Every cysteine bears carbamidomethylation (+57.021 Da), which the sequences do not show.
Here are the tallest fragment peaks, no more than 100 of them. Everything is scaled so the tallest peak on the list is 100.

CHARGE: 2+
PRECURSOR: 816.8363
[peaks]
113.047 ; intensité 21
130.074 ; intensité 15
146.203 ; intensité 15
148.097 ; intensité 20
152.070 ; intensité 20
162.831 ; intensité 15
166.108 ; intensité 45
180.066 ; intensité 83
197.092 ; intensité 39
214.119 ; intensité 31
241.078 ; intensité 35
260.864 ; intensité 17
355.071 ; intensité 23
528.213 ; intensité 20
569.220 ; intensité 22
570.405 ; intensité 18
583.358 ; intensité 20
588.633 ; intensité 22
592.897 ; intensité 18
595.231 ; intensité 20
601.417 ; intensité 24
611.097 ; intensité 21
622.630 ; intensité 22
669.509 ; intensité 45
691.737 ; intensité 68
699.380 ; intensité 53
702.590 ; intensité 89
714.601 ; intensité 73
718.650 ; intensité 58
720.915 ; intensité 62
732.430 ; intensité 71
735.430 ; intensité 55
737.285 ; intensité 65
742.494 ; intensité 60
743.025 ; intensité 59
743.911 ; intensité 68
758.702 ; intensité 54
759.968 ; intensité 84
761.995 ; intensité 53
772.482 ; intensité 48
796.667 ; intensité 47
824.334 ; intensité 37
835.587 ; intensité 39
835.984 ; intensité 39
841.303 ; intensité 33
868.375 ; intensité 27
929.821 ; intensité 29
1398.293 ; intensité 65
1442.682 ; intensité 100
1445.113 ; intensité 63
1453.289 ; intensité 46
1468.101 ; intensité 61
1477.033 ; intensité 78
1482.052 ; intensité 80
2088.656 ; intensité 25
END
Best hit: GDGGGDGGGGGPSRGGSTGGGG (60%)
Precursor neutral mass: 1631.658 Da
Labelled peaks: 841.303 (b12)

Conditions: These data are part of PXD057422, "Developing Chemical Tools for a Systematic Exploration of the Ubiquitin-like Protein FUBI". Species of origin: Homo sapiens. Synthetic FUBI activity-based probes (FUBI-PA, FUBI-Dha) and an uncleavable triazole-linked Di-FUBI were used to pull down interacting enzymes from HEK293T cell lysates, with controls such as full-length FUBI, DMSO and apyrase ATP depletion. The sample: strain: HEK293T; material: cell lysate pulldown; extract: neutravidin affinity pulldown. Protein digestion was performed with trypsin. For these measurements the instrument was Orbitrap Exploris 480. The software merged each recognised isotope cluster into one peak at charge 1.